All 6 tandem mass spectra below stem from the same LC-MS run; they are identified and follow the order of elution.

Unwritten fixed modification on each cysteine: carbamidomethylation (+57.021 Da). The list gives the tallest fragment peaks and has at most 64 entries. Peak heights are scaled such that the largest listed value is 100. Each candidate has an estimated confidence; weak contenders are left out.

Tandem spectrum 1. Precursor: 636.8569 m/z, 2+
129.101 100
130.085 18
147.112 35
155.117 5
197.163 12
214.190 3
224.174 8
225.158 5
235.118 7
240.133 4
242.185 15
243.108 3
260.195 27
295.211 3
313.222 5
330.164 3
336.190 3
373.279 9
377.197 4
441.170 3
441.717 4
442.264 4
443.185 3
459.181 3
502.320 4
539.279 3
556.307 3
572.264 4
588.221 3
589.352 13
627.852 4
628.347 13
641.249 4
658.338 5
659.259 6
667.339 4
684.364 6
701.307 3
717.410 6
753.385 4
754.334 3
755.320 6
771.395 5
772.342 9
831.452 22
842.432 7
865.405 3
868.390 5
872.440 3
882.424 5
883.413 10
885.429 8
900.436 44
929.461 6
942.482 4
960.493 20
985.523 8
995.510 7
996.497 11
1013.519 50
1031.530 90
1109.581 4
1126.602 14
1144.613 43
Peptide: KLAENQSEIIK
Posterior probability: 99%
Calculated mass: 1271.7085 Da
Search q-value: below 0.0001
Protein: DUF4836 family protein (Fjoh_0954, A5FLD8)
Species: Flavobacterium johnsoniae
Neutral mass: 1271.699 Da
Stretches of unproven order: none
Ions assigned: y1-H2O at 129.101 | y1-NH3 at 130.085 | y1 at 147.112 | a2 at 214.190 | b2-H2O at 224.174 | b2-NH3 at 225.158 | b2 at 242.185 | NQ internal at 243.108 | y2 at 260.195 | b3-H2O at 295.211 | b3 at 313.222 | SEI internal at 330.164 | y3 at 373.279 | b7-H2O(2+) at 377.197 | b8-H2O(2+) at 441.717 | b4 at 442.264 | AENQ internal at 443.185 | ENQS internal at 459.181 | y4 at 502.320 | b5-NH3 at 539.279 | b5 at 556.307 | y5 at 589.352 | parent-H2O(2+) at 627.852 | parent-NH3(2+) at 628.347 | b6-NH3 at 667.339 | b6 at 684.364 | y6 at 717.410 | b7-H2O at 753.385 | b7 at 771.395 | y7 at 831.452 | a8 at 872.440 | b8-H2O at 882.424 | b8-NH3 at 883.413 | b8 at 900.436 | y8-H2O at 942.482 | y8 at 960.493 | a9 at 985.523 | b9-H2O at 995.510 | b9-NH3 at 996.497 | b9 at 1013.519 | y9 at 1031.530 | b10-NH3 at 1109.581 | b10 at 1126.602 | y10 at 1144.613
Probably co-isolated: TSGVSPQDIQNK, charge 2, m/z 637.32; its peaks: b8 at 772.342 | y7 at 842.432 | b9 at 885.429 | y8 at 929.461

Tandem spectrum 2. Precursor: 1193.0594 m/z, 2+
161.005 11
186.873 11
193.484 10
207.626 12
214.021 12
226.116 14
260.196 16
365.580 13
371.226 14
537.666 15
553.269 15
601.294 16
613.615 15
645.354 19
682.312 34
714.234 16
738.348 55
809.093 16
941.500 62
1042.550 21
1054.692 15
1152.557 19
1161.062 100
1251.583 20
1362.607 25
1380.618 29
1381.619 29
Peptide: SDRELHGQCM[Oxidation]ITPQAQQEIK
Posterior probability: 90%
Calculated mass: 2384.1213 Da
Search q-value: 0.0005
Protein: Aconitase (Fjoh_1951, A5FII7)
Species: Flavobacterium johnsoniae
Neutral mass: 2384.104 Da
Stretches of unproven order: S1-L5, G7-I11, P13-A15, Q16-E18, I19-K20
Ions assigned: y2 at 260.196 | y3-H2O at 371.226 | PQAQQ internal at 553.269 | b5 at 601.294 | y5 at 645.354 | PQAQQE internal at 682.312 | b6 at 738.348 | y8 at 941.500 | y9 at 1042.550 | parent-CH4SO(2+) at 1161.062 | b12-CH4SO at 1380.618 | b12-CH4SO isotope at 1381.619

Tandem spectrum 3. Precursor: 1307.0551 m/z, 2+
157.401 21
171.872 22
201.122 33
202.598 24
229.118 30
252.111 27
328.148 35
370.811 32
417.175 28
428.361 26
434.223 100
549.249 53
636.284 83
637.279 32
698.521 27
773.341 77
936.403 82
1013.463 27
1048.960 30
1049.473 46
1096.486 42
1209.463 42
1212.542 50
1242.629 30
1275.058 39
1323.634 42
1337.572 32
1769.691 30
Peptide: DIEGWGM[Oxidation]THDDKYIYHSDGTEK
Posterior probability: 90%
Calculated mass: 2612.1125 Da
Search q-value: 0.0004
Protein: Glutamine cyclotransferase (Fjoh_4569, A5FB48)
Species: Flavobacterium johnsoniae
Neutral mass: 2612.096 Da
Stretches of unproven order: D1-I2, E3-K12, G19-K22
Ions assigned: a2 at 201.122 | b2 at 229.118 | y4 at 434.223 | y5 at 549.249 | y6 at 636.284 | y7 at 773.341 | y8 at 936.403 | y9 at 1049.473 | y10 at 1212.542 | parent-CH4SO(2+) at 1275.058 | y11-NH3 at 1323.634 | b12-CH4SO at 1337.572

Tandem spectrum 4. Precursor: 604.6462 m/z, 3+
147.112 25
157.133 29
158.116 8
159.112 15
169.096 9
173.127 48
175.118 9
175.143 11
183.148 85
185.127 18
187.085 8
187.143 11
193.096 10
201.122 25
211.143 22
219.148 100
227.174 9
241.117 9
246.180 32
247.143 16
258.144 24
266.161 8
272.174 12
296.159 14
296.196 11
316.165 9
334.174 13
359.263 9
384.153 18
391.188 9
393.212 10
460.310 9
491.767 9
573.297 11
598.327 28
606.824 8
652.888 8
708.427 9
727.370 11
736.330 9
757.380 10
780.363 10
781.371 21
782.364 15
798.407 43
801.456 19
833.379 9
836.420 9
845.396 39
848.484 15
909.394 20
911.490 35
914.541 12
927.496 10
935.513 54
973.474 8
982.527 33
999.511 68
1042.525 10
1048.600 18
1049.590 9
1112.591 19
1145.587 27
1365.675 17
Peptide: FVSIGYYALAEHSQVK
Posterior probability: 99%
Calculated mass: 1810.9254 Da
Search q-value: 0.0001
Protein: Predicted MutT/NUDIX hydrolase family protein (Fjoh_3393, A5FEF6)
Species: Flavobacterium johnsoniae
Neutral mass: 1810.917 Da
Stretches of unproven order: F1-V2, G5-Y6, H12-Q14
Ions assigned: y1 at 147.112 | a2 at 219.148 | y2 at 246.180 | b2 at 247.143 | SIG internal at 258.144 | b3-H2O at 316.165 | b3 at 334.174 | GYY internal at 384.153 | y9(2+) at 491.767 | y10(2+) at 573.297 | y5 at 598.327 | y6 at 727.370 | y7 at 798.407 | y8 at 911.490 | y9 at 982.527 | y10 at 1145.587 | y12 at 1365.675

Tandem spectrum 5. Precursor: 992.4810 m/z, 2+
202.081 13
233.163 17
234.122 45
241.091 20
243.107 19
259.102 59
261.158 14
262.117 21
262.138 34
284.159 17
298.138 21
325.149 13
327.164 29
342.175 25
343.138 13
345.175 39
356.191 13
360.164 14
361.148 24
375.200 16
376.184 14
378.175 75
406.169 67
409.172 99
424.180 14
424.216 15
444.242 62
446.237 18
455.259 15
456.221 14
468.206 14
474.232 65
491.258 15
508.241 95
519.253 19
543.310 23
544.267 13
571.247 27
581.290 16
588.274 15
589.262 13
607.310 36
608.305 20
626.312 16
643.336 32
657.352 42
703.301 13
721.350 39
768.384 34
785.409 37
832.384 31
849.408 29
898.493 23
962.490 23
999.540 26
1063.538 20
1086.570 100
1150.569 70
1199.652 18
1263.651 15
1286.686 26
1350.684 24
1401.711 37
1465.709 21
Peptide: GSNFLDSISTIQNVVM[Oxidation]DK
Posterior probability: 99%
Calculated mass: 1982.9619 Da
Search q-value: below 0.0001
Protein: P-type Zn(2+) transporter (Fjoh_3344, A5FEL0)
Species: Flavobacterium johnsoniae
Neutral mass: 1982.947 Da
Stretches of unproven order: G1-N3, D17-K18
Ions assigned: b3-H2O at 241.091 | b3 at 259.102 | y2 at 262.138 | QNV internal at 342.175 | y3-CH4SO at 345.175 | IQN internal at 356.191 | NFL internal at 375.200 | FLD internal at 376.184 | a4 at 378.175 | b4 at 406.169 | y3 at 409.172 | y4-CH4SO at 444.242 | IQNV internal at 455.259 | a5 at 491.258 | y4 at 508.241 | b5 at 519.253 | y5-CH4SO at 543.310 | y5 at 607.310 | y6-CH4SO at 657.352 | b7-H2O at 703.301 | y6 at 721.350 | y7-CH4SO at 785.409 | y7-NH3 at 832.384 | y7 at 849.408 | y8-CH4SO at 898.493 | y8 at 962.490 | y9-CH4SO at 999.540 | y9 at 1063.538 | y10-CH4SO at 1086.570 | y10 at 1150.569 | y11-CH4SO at 1199.652 | y11 at 1263.651 | y12-CH4SO at 1286.686 | y12 at 1350.684 | y13-CH4SO at 1401.711 | y13 at 1465.709

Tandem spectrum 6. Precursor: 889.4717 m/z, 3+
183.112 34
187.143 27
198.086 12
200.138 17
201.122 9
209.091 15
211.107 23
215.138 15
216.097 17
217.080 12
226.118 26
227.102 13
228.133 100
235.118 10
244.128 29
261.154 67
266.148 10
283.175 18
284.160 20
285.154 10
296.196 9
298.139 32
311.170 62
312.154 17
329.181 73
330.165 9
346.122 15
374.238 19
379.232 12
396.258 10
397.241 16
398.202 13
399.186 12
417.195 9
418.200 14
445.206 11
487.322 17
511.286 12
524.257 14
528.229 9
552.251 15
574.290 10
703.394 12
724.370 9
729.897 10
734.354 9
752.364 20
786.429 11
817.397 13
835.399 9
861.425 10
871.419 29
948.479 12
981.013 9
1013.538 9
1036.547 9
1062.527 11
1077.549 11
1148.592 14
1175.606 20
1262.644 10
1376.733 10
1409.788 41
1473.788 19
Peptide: LNTLSLGNSGVHPSVINLM[Oxidation]SELINK
Posterior probability: 90%
Calculated mass: 2665.4109 Da
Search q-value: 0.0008
Protein: Histidine ammonia-lyase (Fjoh_1109, A5FKY3)
Species: Flavobacterium johnsoniae
Neutral mass: 2665.393 Da
Stretches of unproven order: L1-N2, L4-H12, S14-I16, N17-M19, S20-E21, N24-K25
Ions assigned: LS-H2O internal at 183.112 | TL-CO internal at 187.143 | NT-H2O internal at 198.086 | a2 at 200.138 | LS internal at 201.122 | b2-NH3 at 211.107 | TL internal at 215.138 | NT internal at 216.097 | SE internal at 217.080 | b2 at 228.133 | HP internal at 235.118 | y2-NH3 at 244.128 | y2 at 261.154 | PSV-H2O internal at 266.148 | PSV internal at 284.160 | LGN internal at 285.154 | b3-H2O at 311.170 | b3-NH3 at 312.154 | b3 at 329.181 | SEL internal at 330.165 | y3 at 374.238 | PSVI internal at 397.241 | y4 at 487.322 | b5-H2O at 511.286 | y6 at 703.394 | b16-H2O(2+) at 786.429 | y9 at 1077.549 | b12-H2O at 1175.606 | y12 at 1376.733 | y13-CH4SO at 1409.788 | y13 at 1473.788

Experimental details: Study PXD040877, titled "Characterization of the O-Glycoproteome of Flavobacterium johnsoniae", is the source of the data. Species sampled: Flavobacterium johnsoniae UW101. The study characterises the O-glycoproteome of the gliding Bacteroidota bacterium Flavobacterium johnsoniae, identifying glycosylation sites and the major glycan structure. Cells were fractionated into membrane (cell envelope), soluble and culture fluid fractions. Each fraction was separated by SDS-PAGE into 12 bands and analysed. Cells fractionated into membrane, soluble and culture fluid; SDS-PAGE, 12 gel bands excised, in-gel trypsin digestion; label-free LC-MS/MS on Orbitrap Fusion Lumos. Sample details: strain: UW101; material: soluble fraction; extract: SDS-PAGE gel bands, trypsin digest. Digested with trypsin. Mass spectrometer used: Orbitrap Fusion Lumos.